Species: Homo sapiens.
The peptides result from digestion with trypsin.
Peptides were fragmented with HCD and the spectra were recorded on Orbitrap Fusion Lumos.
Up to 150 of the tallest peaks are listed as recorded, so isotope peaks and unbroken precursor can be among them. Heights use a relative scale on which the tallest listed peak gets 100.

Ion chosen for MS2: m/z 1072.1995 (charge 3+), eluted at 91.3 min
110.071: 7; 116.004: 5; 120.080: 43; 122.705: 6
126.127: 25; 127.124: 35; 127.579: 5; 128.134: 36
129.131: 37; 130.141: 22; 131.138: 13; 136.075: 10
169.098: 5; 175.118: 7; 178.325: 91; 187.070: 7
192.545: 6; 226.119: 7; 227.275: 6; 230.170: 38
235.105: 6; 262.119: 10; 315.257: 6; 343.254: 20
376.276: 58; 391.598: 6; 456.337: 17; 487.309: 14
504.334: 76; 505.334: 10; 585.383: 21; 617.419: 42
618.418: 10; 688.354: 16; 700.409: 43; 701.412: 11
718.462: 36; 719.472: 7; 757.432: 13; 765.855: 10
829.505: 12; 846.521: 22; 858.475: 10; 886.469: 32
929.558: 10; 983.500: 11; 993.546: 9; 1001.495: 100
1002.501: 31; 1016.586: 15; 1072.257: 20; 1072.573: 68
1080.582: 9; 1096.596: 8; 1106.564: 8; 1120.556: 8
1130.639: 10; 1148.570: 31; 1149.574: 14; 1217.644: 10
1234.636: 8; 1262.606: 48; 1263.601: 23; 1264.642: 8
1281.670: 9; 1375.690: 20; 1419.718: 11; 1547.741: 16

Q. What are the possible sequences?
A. [+229.1629]-LLEDGEDFNLGDALDSSNSM[+15.9949]QTIQK[+229.1629], confident, 99%

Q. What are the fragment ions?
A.
| m/z | ion |
|---|---|
| 376.276 | y1 |
| 504.334 | y2 |
| 617.419 | y3 |
| 718.462 | y4 |
| 846.521 | y5 |
| 993.546 | y6 |
| 1080.582 | y7 |
| 1281.670 | y9 |
| 343.254 | b1 |
| 456.337 | b2 |
| 585.383 | b3 |
| 700.409 | b4 |
| 757.432 | b5 |
| 886.469 | b6 |
| 1001.495 | b7 |
| 1148.570 | b8 |
| 1262.606 | b9 |
| 1375.690 | b10 |
| 1547.741 | b12 |
| 487.309 | y2-NH3 |
| 829.505 | y5-NH3 |
| 929.558 | y6-CH4SO |
| 1016.586 | y7-CH4SO |
| 1130.639 | y8-CH4SO |
| 1264.642 | y9-NH3 |
| 1419.718 | y11-CH4SO |
| 983.500 | b7-H2O |
| 315.257 | a1 |
| 858.475 | a6 |
| 187.070 | internal GE |
| 262.119 | internal FN |
| 120.080 | Imm-F |
| 230.170 | whole tag |
| 126.127 | tag reporter |
| 127.124 | tag reporter |
| 128.134 | tag reporter |
| 129.131 | tag reporter |
| 130.141 | tag reporter |
| 131.138 | tag reporter |
| 505.334 | y2 iso1 |
| 618.418 | y3 iso1 |
| 701.412 | b4 iso1 |
| 719.472 | y4 iso1 |
| 1002.501 | b7 iso1 |
| 1149.574 | b8 iso1 |
| 1263.601 | b9 iso1 |

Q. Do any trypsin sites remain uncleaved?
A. No site was missed.

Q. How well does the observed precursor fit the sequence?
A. Theory gives m/z 1072.1990; the error is then +0.4 ppm.

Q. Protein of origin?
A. Keratin, type I cytoskeletal 18 (KRT18, P05783), residues 383 to 407.

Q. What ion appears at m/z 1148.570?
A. m/z 1148.570 is b8: the first 8 residues (LLEDGEDF), charge 1+.